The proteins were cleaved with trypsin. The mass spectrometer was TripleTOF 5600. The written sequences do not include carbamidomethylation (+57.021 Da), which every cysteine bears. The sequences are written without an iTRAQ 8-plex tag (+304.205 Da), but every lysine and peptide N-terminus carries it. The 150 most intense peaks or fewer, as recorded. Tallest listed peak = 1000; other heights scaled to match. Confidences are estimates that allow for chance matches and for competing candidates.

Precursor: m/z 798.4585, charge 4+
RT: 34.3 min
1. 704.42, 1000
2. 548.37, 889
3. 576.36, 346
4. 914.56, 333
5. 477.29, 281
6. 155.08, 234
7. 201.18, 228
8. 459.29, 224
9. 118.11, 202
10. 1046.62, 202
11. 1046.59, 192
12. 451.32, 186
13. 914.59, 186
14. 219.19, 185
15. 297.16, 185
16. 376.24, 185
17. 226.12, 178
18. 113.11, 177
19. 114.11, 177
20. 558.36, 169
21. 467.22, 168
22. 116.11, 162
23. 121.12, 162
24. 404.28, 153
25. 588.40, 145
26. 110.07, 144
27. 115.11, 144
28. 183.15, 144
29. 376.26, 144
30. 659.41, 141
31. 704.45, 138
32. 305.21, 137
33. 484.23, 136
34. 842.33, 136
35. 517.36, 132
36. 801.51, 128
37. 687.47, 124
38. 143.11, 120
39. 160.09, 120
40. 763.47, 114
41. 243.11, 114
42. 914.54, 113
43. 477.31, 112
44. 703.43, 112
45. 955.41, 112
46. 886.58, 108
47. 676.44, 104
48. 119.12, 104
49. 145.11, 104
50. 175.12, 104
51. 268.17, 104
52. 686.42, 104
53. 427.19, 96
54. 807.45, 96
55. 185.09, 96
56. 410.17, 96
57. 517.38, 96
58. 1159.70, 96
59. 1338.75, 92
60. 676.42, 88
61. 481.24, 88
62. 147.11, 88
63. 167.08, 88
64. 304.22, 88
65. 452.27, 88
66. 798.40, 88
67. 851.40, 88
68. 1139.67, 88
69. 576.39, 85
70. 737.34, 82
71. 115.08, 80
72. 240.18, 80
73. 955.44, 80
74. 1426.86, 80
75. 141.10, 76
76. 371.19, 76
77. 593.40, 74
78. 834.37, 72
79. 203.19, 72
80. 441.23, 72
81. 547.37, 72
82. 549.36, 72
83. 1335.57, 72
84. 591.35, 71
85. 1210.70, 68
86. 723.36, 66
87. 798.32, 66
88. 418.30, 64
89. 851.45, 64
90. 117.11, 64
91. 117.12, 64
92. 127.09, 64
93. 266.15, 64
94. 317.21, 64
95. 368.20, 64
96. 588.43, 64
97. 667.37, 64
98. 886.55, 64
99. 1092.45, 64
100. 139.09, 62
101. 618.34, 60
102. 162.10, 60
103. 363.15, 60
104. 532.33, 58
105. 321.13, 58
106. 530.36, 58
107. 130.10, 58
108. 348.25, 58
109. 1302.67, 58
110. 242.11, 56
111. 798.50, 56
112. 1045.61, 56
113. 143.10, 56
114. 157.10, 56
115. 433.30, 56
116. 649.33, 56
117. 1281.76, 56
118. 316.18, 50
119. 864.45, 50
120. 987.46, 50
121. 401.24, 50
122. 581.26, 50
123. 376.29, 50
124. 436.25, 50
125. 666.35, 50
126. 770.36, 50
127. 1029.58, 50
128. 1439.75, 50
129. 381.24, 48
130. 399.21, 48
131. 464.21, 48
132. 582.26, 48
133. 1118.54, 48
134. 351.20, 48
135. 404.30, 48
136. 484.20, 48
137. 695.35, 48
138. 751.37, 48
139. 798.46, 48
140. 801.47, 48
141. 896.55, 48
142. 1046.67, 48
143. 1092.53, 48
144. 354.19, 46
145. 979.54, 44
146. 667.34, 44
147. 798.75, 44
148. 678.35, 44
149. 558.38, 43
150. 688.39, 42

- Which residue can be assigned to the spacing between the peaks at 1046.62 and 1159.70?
  Subtraction gives 113.08, which matches the residue mass of leucine or isoleucine (L/I) (113.08).

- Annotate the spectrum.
  451.32: y1 +K
548.37: y2 +P
676.42: y3 +Q
763.47: y4 +S
1046.62: y7 +PSV
1159.70: y8 +L
1426.86: y11 +PGL
376.24: b1 +A
477.29: b2 +T
576.36: b3 +V
704.42: b4 +Q
801.47: b5 +P
914.56: b6 +L
1139.67: b8 +PQ
1210.70: b9 +A
1281.76: b10 +A
1338.75: b11 +G
530.36: y2-H2O
659.41: y3-NH3
1029.58: y7-NH3
459.29: b2-H2O
558.36: b3-H2O
686.42: b4-H2O
896.55: b6-H2O
348.25: a1
226.12: int. AGP
242.11: int. GPS
297.16: int. PQA
371.19: int. PSVS
427.19: int. PSNQ
305.21: tag ion
113.11: reporter ion
114.11: reporter ion
115.11: reporter ion
116.11: reporter ion
117.11: reporter ion
117.12: reporter ion
118.11: reporter ion
119.12: reporter ion
121.12: reporter ion

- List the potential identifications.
  1) ATVQPLPQAAGPSNQPGLLPSVSQPK	near certain, 99%
Likely co-fragmented peptide: VLAVNQENEHLMEDYER [z=3] - y1 175.12, b4 687.47, b5 801.51, y6 842.33, y10 1335.57